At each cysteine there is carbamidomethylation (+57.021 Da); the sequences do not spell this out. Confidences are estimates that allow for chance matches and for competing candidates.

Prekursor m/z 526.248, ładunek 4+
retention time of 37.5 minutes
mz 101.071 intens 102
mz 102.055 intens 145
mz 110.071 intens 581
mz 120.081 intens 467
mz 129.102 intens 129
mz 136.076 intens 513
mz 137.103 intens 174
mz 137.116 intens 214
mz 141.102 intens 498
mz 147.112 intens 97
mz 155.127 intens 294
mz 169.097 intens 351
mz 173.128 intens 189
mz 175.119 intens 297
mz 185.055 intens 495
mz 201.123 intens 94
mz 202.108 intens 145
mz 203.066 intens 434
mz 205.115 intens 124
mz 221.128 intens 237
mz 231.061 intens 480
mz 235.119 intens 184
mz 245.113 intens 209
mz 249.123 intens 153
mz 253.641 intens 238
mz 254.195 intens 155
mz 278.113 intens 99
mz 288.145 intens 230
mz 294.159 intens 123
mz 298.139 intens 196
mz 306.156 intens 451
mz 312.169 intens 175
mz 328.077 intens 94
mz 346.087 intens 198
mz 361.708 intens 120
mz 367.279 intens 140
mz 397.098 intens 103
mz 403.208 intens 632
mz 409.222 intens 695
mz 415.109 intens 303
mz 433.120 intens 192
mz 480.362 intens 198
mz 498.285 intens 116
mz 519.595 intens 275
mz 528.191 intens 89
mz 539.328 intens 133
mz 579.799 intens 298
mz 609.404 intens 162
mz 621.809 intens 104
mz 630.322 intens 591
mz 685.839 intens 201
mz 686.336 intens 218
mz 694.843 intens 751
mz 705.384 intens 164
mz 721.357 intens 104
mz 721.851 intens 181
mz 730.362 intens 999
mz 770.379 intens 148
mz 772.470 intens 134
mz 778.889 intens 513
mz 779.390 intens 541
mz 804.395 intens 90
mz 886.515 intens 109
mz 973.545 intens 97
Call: DDDSLPAETGQNHPFFRR [0.99]
Modifications: none
Cleavages seen: 10 of 17
Neutral mass: 2100.963 Da
Order not fixed by the main ion series: G10-H13, P14-R17
Peak annotations:
101.071,immonium Q
102.055,immonium E
110.071,immonium H
120.081,immonium F
141.102,int(PA-CO)
169.097,int(PA)
173.128,int(SL-CO)
175.119,y1
201.123,int(SL)
203.066,a2
231.061,b2
235.119,int(HP)
298.139,int(PAE)
328.077,b3-H2O
346.087,b3
361.708,y5++
415.109,b4-H2O
433.120,b4
519.595,y13+++
528.191,b5-H2O
579.799,y9++
621.809,y10-NH3++
630.322,y10++
685.839,y11-H2O++
686.336,y11-NH3++
694.843,y11++
705.384,y5-NH3
721.357,y12-H2O++
721.851,y12-NH3++
730.362,y12++
770.379,y13-NH3++
778.889,y13++
779.390,y13++ 13C

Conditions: The sample was taken from Homo sapiens. Conditions of this sample: strain: HEK293; material: cells; extract: total proteome; method: SILAC labelling; fraction: 02. Proteolytic enzyme: trypsin. MS2 fragmentation method: HCD.